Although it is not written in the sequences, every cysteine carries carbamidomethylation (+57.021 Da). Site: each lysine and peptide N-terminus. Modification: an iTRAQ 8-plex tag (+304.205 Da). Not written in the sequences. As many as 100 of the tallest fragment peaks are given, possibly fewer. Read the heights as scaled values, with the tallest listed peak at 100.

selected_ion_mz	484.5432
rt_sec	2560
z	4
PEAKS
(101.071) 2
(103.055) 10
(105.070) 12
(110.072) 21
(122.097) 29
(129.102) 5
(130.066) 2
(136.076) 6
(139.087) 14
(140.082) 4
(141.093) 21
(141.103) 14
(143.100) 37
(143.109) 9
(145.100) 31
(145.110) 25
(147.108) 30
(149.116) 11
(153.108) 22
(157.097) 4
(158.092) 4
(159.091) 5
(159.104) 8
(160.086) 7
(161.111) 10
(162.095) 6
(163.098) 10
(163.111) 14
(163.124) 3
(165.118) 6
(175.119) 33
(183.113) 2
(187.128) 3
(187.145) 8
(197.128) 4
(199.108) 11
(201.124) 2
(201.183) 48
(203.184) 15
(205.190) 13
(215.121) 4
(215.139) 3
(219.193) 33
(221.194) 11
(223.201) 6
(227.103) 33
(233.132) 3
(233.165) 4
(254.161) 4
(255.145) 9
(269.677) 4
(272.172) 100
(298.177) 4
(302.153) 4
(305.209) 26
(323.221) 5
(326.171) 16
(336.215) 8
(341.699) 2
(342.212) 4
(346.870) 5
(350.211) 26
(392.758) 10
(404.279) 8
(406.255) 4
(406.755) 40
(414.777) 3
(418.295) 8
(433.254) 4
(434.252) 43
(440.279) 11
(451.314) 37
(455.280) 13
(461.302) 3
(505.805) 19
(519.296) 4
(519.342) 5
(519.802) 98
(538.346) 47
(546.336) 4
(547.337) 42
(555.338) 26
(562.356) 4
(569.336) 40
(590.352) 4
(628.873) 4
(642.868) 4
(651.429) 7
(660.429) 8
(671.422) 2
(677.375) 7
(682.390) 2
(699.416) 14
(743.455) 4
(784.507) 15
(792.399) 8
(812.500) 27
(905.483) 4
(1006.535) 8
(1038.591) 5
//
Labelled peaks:
451.314,y1
538.346,y2
269.677,y2++
651.429,y3
562.356,b2
699.416,b3
350.211,b3++
812.500,b4
406.755,b4++
455.280,b5++
1038.591,b6
519.802,b6++
346.870,b6+++
569.336,b7++
642.868,b8++
440.279,y5-H2O++
682.390,b3-NH3
341.699,b3-NH3++
671.422,a3
784.507,a4
326.171,internal-PEV
110.072,H immonium
305.209,whole tag
Sequence: RTHLPEVFLSK (prob. 99%)
Elemental formula: C75[13C]14H147N23[15N]2O22
Calculated mass: 1934.1563 Da
Error: -6.5 ppm
Explained intensity: 32%
Bonds covered: 9 of 10
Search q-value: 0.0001
Neutral mass: 1934.144 Da
Order not shown by the fragments: R1-T2

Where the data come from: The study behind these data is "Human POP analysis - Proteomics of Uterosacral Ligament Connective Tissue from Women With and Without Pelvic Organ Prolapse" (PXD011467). The sample was taken from Homo sapiens. Recorded for this sample: material: uterosacral ligament connective tissue. Protease for the digest: trypsin. The peptides were measured on Q Exactive.